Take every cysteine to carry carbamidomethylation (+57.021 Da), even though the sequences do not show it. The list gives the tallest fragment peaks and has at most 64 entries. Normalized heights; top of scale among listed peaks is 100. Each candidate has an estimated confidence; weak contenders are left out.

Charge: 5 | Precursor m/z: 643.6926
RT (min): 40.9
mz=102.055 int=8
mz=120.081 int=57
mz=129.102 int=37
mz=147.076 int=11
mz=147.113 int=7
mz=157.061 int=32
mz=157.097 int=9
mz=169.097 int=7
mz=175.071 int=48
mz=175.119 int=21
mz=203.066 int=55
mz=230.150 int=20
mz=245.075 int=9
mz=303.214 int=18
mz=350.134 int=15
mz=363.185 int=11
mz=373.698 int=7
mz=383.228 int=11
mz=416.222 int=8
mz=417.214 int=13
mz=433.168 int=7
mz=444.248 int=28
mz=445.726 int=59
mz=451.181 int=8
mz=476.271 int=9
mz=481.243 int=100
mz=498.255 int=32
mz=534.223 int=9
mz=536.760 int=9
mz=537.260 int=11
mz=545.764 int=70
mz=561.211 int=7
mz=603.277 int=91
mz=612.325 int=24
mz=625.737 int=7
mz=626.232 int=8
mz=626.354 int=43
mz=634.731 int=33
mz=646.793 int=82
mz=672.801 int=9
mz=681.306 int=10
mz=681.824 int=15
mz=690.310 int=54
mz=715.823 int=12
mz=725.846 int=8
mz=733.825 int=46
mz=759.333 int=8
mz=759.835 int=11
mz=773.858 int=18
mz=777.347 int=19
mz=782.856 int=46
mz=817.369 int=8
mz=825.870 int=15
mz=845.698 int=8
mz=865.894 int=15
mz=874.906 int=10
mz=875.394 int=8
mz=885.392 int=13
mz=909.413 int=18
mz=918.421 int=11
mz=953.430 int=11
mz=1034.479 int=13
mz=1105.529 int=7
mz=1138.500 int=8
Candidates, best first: {"SDFTTKPAADAKDSEPSSSSDEAGSSSRPSGR": 0.99}
Modified residues: none
Elemental formula: C128H204N40O57
Error: -0.9 ppm
Intensity explained: 70%
Precursor neutral mass: 3213.427 Da
Peak annotations: 102.055 immonium E; 120.081 immonium F; 169.097 internal PA; 175.071 a2; 175.119 y1; 203.066 b2; 230.150 internal TK; 245.075 internal DE; 350.134 b3; 373.698 y7^2; 416.222 y4; 417.214 y8^2; 433.168 b4-18; 445.726 y9^2; 451.181 b4; 481.243 y10^2; 534.223 b5-18; 536.760 y11-18^2; 537.260 y11-18^2 iso1; 545.764 y11^2; 561.211 internal PSSSSD; 603.277 y12^2; 646.793 y13^2; 681.306 y14-18^2; 690.310 y14^2; 733.825 y15^2; 773.858 b15-18^2; 777.347 y16^2; 782.856 b15^2; 825.870 y17^2; 845.698 y26^3; 865.894 b17-18^2; 874.906 b17^2; 909.413 b18-18^2; 918.421 b18^2; 953.430 b19-17^2; 1034.479 b10

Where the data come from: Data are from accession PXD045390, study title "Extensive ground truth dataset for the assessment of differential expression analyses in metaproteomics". Proteins were subjected to digestion with trypsin. Fragmentation by HCD; spectra measured on Orbitrap Exploris 480.